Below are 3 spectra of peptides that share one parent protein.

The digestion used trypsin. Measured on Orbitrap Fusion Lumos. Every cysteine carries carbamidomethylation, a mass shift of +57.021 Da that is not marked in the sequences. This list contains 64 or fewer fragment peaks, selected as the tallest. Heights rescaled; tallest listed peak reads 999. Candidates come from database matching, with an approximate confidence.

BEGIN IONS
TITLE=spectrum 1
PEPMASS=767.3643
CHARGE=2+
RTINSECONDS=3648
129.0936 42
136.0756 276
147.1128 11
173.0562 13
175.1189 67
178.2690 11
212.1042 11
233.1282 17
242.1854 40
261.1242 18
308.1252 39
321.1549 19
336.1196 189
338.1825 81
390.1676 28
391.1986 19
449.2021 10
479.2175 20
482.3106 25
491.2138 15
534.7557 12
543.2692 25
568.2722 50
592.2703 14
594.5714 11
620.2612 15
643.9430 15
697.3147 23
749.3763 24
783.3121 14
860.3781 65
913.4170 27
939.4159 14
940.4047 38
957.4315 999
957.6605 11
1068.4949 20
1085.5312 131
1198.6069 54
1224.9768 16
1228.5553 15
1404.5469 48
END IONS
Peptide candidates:
#1 DGYLKPYETEYR | 0.99
Assigned peaks: imm. Y at 136.0756, b2 at 173.0562, y1 at 175.1189, int PY-CO at 233.1282, int LK at 242.1854, int PY at 261.1242, a3 at 308.1252, y2-NH3 at 321.1549, b3 at 336.1196, y2 at 338.1825, int PYE at 390.1676, b4 at 449.2021, y7 2+ at 479.2175, int PYET at 491.2138, y8-NH3 2+ at 534.7557, y8 2+ at 543.2692, y4 at 568.2722, y5 at 697.3147, y6 at 860.3781, y7-H2O at 939.4159, y7-NH3 at 940.4047, y7 at 957.4315, y8-NH3 at 1068.4949, y8 at 1085.5312, y9 at 1198.6069

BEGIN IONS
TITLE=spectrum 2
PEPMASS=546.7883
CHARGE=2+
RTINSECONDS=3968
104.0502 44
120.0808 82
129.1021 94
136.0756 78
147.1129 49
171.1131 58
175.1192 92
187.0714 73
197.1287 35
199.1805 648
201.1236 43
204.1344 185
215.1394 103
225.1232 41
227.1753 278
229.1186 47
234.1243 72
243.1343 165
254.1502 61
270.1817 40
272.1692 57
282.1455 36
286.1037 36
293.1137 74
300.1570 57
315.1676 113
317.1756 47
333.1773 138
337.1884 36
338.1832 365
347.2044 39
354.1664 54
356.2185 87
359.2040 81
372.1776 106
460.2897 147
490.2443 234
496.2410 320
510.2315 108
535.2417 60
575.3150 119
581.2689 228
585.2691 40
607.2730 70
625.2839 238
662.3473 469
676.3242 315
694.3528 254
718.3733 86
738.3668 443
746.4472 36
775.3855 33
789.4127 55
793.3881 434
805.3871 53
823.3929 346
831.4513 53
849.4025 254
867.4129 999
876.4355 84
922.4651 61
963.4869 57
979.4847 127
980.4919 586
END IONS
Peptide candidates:
#1 LGVELAGDYR | 0.99
Assigned peaks: imm. Y at 136.0756, b2 at 171.1131, y1 at 175.1192, b3 at 270.1817, y2 at 338.1832, y9 2+ at 490.2443, y4 at 510.2315, y5 at 581.2689, y6 at 694.3528, y7-H2O at 805.3871, y7 at 823.3929, y8 at 922.4651, y9 at 979.4847
Likely interfering peptide: ILELEYEGK, charge 2, m/z 547.29; its peaks: y1 at 147.1129, y2 at 204.1344, b2 at 227.1753, y3 at 333.1773, b3 at 356.2185, y4 at 496.2410, y5 at 625.2839, y6 at 738.3668, y7 at 867.4129, y8 at 980.4919

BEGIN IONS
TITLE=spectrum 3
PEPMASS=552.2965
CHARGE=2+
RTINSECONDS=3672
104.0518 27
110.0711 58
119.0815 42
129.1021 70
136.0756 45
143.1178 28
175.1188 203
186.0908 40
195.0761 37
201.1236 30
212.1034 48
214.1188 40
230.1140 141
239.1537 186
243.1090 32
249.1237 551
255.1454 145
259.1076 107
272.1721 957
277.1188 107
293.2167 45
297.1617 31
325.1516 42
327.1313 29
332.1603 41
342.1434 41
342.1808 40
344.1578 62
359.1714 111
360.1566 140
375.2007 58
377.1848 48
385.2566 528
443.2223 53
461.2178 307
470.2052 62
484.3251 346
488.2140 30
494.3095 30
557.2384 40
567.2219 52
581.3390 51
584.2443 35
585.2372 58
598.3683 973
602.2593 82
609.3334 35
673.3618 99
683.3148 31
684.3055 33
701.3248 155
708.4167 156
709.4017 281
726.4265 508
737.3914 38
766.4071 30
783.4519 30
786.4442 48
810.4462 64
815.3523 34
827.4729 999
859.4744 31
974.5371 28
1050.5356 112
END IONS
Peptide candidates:
#1 EFTQNVIPR | 0.99
Assigned peaks: y1 at 175.1188, int TQ-H2O at 212.1034, int NV at 214.1188, int TQ at 230.1140, int QN at 243.1090, a2 at 249.1237, y2-NH3 at 255.1454, b2-H2O at 259.1076, y2 at 272.1721, b2 at 277.1188, int TQN at 344.1578, int FTQ-H2O at 359.1714, b3-H2O at 360.1566, int FTQ at 377.1848, y3 at 385.2566, int TQNV at 443.2223, y4 at 484.3251, b4-H2O at 488.2140, y5-NH3 at 581.3390, y5 at 598.3683, b5-H2O at 602.2593, b6-H2O at 701.3248, y6-NH3 at 709.4017, y6 at 726.4265, y7-NH3 at 810.4462, y7 at 827.4729, y8 at 974.5371

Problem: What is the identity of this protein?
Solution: 1,4-alpha-glucan branching enzyme (g.36444, A0A1B6GZP8, Cuerna arida).

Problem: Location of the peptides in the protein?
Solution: DGYLKPYETEYR (25-36), EFTQNVIPR (212-220), LGVELAGDYR (632-641).

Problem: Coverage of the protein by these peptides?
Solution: 31 of 692 residues covered (4%).